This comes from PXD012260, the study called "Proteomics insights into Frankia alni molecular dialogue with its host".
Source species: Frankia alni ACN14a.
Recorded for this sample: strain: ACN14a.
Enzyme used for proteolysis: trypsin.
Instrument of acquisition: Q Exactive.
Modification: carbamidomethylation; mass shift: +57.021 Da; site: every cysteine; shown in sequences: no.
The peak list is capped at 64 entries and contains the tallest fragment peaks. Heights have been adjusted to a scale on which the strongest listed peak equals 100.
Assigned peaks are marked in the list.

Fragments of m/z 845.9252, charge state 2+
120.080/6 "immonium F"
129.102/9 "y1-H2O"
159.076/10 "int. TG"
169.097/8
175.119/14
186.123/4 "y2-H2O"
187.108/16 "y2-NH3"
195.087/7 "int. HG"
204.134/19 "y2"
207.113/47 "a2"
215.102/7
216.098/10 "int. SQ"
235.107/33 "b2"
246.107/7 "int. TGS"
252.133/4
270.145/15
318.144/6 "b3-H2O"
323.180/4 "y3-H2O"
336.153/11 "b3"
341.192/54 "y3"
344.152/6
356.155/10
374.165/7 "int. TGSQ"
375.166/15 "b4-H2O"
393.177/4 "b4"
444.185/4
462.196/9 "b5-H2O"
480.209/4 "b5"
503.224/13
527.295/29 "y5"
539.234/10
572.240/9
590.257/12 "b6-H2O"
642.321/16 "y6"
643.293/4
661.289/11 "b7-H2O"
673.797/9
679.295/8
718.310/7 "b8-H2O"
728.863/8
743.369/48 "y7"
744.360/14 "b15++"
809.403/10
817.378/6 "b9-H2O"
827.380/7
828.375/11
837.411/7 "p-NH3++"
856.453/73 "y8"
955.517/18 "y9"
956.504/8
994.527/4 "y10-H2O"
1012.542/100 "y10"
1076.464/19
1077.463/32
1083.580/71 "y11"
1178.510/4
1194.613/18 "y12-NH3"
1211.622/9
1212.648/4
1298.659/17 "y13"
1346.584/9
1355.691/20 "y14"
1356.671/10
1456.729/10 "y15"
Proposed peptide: SFTGSQAGVITDSVHGK (prob. 99%)
Mods: none
Molecular formula: C72H115N21O26
Precursor error: +2.1 ppm
Share of listed intensity explained: 75%
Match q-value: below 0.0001
Source protein: Aspartokinase (ask, Q0RT24)
Protein positions: 94-110
Neutral mass: 1689.836 Da